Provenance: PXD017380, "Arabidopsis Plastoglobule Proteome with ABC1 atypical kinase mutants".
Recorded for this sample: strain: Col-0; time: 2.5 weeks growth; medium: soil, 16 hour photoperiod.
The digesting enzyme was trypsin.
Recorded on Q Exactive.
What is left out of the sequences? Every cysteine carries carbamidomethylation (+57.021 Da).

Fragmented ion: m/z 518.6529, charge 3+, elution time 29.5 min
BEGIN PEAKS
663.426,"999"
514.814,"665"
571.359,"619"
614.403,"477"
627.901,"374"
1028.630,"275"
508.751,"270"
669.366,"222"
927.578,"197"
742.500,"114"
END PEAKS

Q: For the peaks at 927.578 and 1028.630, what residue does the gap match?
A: Gap: 101.052 | Match: threonine (T) | Residue mass: 101.048

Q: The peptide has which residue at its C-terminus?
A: Arginine, i.e. R.

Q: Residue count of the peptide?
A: Its length is 14 residues.

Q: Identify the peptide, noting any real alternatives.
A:
  DIALITGQKPIKTR (0.99)

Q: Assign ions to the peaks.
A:
y5: 614.40
y6: 742.50
y8: 927.58
y9: 1028.63
y9^2+: 514.81
y10^2+: 571.36
y11^2+: 627.90
y12^2+: 663.43

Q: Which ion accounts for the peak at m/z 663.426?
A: m/z 663.426 = y12^2+; the last 12 residues (ALITGQKPIKTR), charge 2+.

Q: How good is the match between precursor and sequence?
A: Calc. m/z 518.6506, error +4.4 ppm.

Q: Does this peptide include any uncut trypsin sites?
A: The chain stayed uncut after K12, which makes 1.